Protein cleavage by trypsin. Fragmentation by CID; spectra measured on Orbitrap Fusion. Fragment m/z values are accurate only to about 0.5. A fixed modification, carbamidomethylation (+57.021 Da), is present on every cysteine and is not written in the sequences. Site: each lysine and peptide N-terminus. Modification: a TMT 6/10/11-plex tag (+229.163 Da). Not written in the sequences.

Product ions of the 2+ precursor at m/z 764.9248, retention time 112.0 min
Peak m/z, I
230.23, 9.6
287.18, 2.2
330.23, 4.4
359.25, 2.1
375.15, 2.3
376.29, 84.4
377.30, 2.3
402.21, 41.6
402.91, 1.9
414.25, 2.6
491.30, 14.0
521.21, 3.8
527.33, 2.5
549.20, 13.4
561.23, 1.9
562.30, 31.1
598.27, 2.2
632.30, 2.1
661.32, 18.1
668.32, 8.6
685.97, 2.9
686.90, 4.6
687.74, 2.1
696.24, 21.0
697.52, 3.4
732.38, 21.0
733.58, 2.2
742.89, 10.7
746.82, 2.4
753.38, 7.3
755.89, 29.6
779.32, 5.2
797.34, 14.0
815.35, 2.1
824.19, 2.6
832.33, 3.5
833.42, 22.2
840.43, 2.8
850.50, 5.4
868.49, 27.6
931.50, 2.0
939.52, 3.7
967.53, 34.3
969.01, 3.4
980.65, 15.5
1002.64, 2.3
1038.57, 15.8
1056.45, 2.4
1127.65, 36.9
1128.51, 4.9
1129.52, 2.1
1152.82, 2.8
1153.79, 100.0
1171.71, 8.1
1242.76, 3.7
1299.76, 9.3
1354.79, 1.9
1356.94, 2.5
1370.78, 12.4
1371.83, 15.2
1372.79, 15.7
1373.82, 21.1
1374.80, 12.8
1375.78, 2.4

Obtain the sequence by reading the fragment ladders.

The precursor at m/z 764.9248, charge 2+, has a neutral mass of 1527.835 Da.

y ladder, read from the C-terminal end, beginning with water plus a proton (19.018):
y1 376.29: +357.27 = K(+229.16)
y2 491.30: +115.01 = D
y3 562.30: +71.00 = A
y4 661.32: +99.02 = V
y5 732.38: +71.06 = A
y6 833.42: +101.04 = T
y7 980.65: +147.23 = F
y8 1127.65: +147.00 = F
y9 1242.76: +115.11 = D
MH+ minus the last y ion: 286.08 = G with the terminal +229.16

Here is the b series, read from the N-terminus and starting from a proton (1.007):
b1 287.18: +286.17 = G with the terminal +229.16
b2 402.21: +115.03 = D
b3 549.20: +146.99 = F
b4 696.24: +147.04 = F
b5 797.34: +101.10 = T
b6 868.49: +71.15 = A
b7 967.53: +99.04 = V
b8 1038.57: +71.04 = A
b9 1153.79: +115.22 = D
Beyond the last b ion, up to the whole peptide (MH+, less water): 357.04 = K(+229.16)

GDFFTAVADK is the matched peptide, and its calculated mass is 1527.834 Da.

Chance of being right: 99%
Fragment matches:
b1	287.18
y1-NH3	359.25
y1	376.29
y1+i	377.30
b2	402.21
y2	491.30
a3	521.21
b3	549.20
y3	562.30
y4	661.32
a4	668.32
b4	696.24
y5	732.38
y5+i	733.58
prec-H2O^2	755.89
b5-H2O	779.32
b5	797.34
y6-H2O	815.35
y6	833.42
a6	840.43
b6-H2O	850.50
b6	868.49
a7	939.52
b7	967.53
y7	980.65
b8	1038.57
y8	1127.65
y8+i	1128.51
b9	1153.79
y9	1242.76